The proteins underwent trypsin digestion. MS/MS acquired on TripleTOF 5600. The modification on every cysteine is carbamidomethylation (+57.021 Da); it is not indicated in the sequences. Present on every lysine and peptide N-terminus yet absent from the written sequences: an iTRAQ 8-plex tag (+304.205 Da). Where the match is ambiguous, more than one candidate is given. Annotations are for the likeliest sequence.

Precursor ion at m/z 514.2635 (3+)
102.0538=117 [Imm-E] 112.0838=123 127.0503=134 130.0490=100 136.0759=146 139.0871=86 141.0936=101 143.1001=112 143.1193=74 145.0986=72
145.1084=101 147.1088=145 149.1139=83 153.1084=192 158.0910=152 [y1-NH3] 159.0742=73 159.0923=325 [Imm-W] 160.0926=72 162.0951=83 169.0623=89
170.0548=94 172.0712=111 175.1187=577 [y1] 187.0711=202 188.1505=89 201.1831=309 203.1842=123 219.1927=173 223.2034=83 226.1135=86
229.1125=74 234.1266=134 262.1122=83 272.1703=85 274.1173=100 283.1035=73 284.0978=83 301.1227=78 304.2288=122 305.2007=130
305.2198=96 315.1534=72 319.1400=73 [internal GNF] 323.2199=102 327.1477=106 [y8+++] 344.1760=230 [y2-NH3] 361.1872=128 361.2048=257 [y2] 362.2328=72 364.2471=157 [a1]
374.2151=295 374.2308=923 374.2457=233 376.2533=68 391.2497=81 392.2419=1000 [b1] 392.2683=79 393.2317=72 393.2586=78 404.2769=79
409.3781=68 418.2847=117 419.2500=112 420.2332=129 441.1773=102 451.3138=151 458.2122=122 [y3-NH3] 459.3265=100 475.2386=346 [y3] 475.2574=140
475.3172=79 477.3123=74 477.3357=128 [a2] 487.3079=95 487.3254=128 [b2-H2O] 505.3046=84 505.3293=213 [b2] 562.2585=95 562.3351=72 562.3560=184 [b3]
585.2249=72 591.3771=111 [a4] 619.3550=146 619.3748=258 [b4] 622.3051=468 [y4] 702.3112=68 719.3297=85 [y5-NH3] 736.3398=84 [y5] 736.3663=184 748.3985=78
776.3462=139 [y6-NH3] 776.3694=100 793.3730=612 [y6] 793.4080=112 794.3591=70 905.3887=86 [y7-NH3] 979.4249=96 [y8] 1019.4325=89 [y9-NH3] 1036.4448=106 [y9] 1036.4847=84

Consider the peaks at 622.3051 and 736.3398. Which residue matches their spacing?
The interval measures 114.0347 and matches asparagine (N), residue mass 114.0429.

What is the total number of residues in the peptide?
Residue count: 11.

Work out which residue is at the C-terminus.
Arginine, symbol R.

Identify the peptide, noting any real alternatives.
* SLGGEGNFNWR, secure, 99%